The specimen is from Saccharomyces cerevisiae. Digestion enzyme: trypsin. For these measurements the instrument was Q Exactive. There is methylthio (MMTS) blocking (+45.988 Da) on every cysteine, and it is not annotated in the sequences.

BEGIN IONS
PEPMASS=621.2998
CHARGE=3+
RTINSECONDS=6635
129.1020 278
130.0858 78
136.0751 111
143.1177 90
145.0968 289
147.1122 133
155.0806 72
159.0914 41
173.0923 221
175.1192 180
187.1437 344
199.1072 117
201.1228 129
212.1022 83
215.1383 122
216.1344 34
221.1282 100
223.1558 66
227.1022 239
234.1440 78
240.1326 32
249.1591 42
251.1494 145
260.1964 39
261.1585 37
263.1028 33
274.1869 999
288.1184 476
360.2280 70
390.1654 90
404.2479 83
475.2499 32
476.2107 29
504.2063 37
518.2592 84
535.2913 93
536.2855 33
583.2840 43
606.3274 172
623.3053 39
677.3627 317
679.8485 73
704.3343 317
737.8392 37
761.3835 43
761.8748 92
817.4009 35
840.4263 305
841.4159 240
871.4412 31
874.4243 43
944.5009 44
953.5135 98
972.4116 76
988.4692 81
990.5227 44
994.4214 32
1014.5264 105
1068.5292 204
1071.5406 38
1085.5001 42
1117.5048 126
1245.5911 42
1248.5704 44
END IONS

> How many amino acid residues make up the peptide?
The peptide has 15 residues.

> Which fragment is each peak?
175.1192 → y(1)
274.1869 → y(2)
518.2592 → y(4)
704.3343 → y(5)
988.4692 → y(7)
1117.5048 → y(8)
1245.5911 → y(9)
623.3053 → y(9)++
679.8485 → y(10)++
761.3835 → y(11)++
583.2840 → y(13)+++
212.1022 → b(3)
504.2063 → b(5)
874.4243 → b(8)
817.4009 → y(12)-NH3++
476.2107 → a(5)
390.1654 → PEY internal
136.0751 → immonium Y
159.0914 → immonium W

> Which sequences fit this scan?
GGPEYIKEFHWEDVR
Estimated confidence: almost certain, 99%